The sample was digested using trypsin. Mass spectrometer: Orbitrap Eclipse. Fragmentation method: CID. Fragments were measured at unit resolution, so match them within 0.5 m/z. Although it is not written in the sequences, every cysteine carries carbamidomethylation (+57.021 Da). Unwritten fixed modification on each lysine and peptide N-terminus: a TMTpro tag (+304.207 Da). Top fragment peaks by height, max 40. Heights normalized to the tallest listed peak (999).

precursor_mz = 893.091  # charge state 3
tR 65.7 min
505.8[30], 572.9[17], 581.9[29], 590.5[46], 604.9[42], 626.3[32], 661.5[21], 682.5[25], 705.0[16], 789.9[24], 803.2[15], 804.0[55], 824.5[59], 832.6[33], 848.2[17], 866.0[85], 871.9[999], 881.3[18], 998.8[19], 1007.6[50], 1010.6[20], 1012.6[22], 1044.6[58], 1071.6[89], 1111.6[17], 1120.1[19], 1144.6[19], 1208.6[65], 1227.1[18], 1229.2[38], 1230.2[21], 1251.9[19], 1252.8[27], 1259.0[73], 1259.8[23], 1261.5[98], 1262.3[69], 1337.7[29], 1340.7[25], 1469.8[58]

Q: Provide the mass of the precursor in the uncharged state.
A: 2676.251 Da = 3 × (m/z − 1.00728).

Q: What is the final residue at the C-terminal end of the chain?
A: R = arginine.

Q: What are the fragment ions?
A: 682.5: y_6, 1071.6: y_10, 1208.6: y_11 +H, 604.9: y_11^2, 1337.7: y_12 +E, 1044.6: y_19^2, 590.5: b_3 +AVD, 661.5: b_4 +A, 824.5: b_5 +Y, 1010.6: b_6 +W, 1111.6: b_7 +T, 1340.7: b_10 +SAA, 1469.8: b_11 +E, 804.0: b_12^2 +H, 832.6: b_13^2 +G

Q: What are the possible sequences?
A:
1. AVDAYWTSAAEHGM[+15.9949]NASTFTAR (prob. 99%)